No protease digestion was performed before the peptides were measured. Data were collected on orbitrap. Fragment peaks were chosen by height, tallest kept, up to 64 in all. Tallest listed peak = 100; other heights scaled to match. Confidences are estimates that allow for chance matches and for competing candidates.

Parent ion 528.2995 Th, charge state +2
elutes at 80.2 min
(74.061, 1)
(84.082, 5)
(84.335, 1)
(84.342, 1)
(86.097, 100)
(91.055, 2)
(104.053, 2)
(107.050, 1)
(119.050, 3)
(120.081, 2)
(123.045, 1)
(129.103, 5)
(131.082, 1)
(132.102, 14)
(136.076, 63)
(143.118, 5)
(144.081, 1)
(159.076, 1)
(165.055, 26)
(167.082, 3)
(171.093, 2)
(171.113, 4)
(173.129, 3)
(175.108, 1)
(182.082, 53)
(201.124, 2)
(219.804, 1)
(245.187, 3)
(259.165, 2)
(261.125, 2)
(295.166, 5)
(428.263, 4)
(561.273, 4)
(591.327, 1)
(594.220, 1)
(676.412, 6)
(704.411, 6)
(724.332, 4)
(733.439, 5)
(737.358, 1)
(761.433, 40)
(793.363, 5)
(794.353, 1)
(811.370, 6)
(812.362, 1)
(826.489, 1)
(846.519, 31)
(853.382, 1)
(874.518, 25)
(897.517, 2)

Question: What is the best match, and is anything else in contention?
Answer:
1. ASLRYLGLY (0.99)

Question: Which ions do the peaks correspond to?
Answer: 86.097 [Imm-L/I] | 136.076 [Imm-Y] | 182.082 [y_1] | 761.433 [b_7] | 846.519 [a_8] | 874.518 [b_8] | 704.411 [b_6] | 676.412 [a_6] | 143.118 [LG-CO internal] | 733.439 [a_7] | 295.166 [y_2] | 171.113 [LG internal] | 428.263 [b_4] | 173.129 [SL-CO internal] | 201.124 [SL internal] | 897.517 [y_7] | 591.327 [b_5] | 131.082 [a_2] | 159.076 [b_2]

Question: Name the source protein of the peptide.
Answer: Leucine-rich repeat-containing protein 14 (LRRC14, Q15048), residues 393 to 401.

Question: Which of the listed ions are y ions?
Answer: y1, y2 and y7.